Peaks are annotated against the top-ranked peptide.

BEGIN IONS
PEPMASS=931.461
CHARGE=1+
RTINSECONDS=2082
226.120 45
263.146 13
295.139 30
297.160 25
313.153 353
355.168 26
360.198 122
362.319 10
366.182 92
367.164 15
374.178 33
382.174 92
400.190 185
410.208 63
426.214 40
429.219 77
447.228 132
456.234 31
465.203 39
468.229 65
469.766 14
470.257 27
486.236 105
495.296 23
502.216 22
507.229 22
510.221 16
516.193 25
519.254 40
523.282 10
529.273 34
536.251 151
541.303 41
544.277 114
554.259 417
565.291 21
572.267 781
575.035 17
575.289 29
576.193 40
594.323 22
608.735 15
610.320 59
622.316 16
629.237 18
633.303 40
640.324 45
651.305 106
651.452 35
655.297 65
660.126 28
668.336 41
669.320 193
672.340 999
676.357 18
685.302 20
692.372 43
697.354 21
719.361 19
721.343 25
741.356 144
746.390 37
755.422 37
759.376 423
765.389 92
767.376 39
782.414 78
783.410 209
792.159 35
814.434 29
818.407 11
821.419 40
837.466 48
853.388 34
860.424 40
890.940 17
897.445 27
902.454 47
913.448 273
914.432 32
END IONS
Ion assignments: 263.146 is y2 +LM, 360.198 is y3 +P, 447.228 is y4 +S, 575.289 is y5 +Q, 672.340 is y6 +P, 759.376 is y7 +S, 860.424 is y8 +T, 572.267 is b6, 669.320 is b7 +P, 782.414 is b8 +L, 429.219 is y4-H2O, 741.356 is y7-H2O, 554.259 is b6-H2O, 651.305 is b7-H2O, 765.389 is b8-NH3, 544.277 is a6, 913.448 is prec-H2O, 914.432 is prec-NH3, 226.120 is int(PQ), 295.139 is int(SPQ-H2O), 313.153 is int(SPQ), 400.190 is int(SPQS), 410.208 is int(PQSP)
Best hit: ATSPQSPLM
Confidence: near certain
Mods: none; Molecular formula: C39H66N10O14S; Intensity explained: 68%; Bonds covered: 8 of 8; Species: Homo sapiens; Measured neutral mass: 930.454 Da; Residues whose order the peaks leave open: none

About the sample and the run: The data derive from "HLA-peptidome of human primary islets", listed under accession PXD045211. Taxon: Homo sapiens. Conditions of this sample: material: pancreatic islets; clinical group: non-diabetic donor; treatment: none (untreated); extract: HLA class I-bound peptides (W6/32 immunoprecipitation). Digestion enzyme: none used. Mass spectrometer: timsTOF SCP.